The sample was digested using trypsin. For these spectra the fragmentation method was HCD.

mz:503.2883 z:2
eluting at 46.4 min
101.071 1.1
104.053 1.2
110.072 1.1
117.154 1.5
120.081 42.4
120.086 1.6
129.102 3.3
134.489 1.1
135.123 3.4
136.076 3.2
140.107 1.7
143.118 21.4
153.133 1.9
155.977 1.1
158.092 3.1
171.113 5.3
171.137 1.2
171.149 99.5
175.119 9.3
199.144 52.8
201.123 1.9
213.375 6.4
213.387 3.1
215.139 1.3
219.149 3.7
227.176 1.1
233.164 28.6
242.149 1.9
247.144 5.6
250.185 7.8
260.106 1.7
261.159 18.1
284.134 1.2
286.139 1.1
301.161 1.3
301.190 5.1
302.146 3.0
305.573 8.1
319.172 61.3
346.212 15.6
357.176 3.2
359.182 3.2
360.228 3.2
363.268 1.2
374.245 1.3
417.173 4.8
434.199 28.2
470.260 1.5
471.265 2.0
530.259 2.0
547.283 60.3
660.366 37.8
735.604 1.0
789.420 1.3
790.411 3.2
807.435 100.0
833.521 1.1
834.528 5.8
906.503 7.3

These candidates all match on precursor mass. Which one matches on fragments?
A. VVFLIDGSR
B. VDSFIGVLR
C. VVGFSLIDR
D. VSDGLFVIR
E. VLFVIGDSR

A
For the b and y ions, the match counts are 9 for A, 2 for B, 4 for C, 2 for D and 5 for E.

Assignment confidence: near certain, 99%
Ion assignments: 807.435 y7, 171.149 a2, 319.172 y3, 547.283 y5, 199.144 b2, 120.081 imm. F, 660.366 y6, 233.164 internal FL-CO, 434.199 y4, 261.159 internal FL, 346.212 b3, 175.119 y1, 906.503 y8, 247.144 internal VF, 417.173 y4-NH3, 219.149 internal VF-CO, 360.228 internal VFL, 790.411 y7-NH3, 158.092 y1-NH3, 302.146 y3-NH3, 530.259 y5-NH3, 374.245 internal FLI, 301.161 y3-H2O, 789.420 y7-H2O, 227.176 internal LI, 286.139 internal IDG